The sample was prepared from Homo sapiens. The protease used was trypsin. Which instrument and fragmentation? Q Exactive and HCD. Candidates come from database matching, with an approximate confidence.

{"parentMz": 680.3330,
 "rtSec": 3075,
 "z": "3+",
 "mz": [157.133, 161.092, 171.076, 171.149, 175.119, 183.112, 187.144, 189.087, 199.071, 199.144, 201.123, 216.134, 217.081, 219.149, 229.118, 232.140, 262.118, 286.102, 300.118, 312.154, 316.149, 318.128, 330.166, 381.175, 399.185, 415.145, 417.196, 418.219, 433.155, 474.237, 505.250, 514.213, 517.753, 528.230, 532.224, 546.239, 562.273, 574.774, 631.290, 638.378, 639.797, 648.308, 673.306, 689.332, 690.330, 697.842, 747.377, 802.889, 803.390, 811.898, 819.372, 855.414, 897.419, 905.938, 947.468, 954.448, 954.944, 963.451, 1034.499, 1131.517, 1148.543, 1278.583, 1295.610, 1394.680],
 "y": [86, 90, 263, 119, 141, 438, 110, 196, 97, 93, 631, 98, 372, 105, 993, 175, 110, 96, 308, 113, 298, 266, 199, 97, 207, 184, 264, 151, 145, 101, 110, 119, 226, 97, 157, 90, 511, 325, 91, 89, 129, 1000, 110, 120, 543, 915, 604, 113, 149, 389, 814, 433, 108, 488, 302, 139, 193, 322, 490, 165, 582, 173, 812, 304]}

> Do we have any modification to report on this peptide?
No, nothing to report.

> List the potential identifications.
LDTSEVVFNSKEQGSWGR
Reliability: 99%
Not ruled out: nothing close

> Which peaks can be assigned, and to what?
y1 = 175.119 | y2 = 232.140 | y3 = 418.219 | y4 = 505.250 | y5 = 562.273 | y6 = 690.330 | y7 = 819.372 | y8 = 947.468 | y8++ = 474.237 | y9 = 1034.499 | y9++ = 517.753 | y10 = 1148.543 | y10++ = 574.774 | y11 = 1295.610 | y11++ = 648.308 | y12 = 1394.680 | y12++ = 697.842 | y13++ = 747.377 | y14++ = 811.898 | y15++ = 855.414 | y16++ = 905.938 | y17++ = 963.451 | b2 = 229.118 | b3 = 330.166 | b4 = 417.196 | b5 = 546.239 | y6-NH3 = 673.306 | y10-NH3 = 1131.517 | y11-NH3 = 1278.583 | y11-NH3++ = 639.797 | y12-NH3++ = 689.332 | y14-NH3++ = 803.390 | y16-NH3++ = 897.419 | y17-H2O++ = 954.448 | y17-NH3++ = 954.944 | b3-H2O = 312.154 | b4-H2O = 399.185 | b5-H2O = 528.230 | a2 = 201.123 | internal-TS-CO = 161.092 | internal-TS-H2O = 171.076 | internal-VV-CO = 171.149 | internal-TS = 189.087 | internal-DT-H2O = 199.071 | internal-VV = 199.144 | internal-SK = 216.134 | internal-DT = 217.081 | internal-FN = 262.118 | internal-TSE-H2O = 300.118 | internal-SEV = 316.149 | internal-TSE = 318.128 | internal-DTSE = 433.155

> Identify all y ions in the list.
y1, y2, y3, y4, y5, y6, y7, y8, y9, y10, y11, y12, y13, y14, y15, y16 and y17.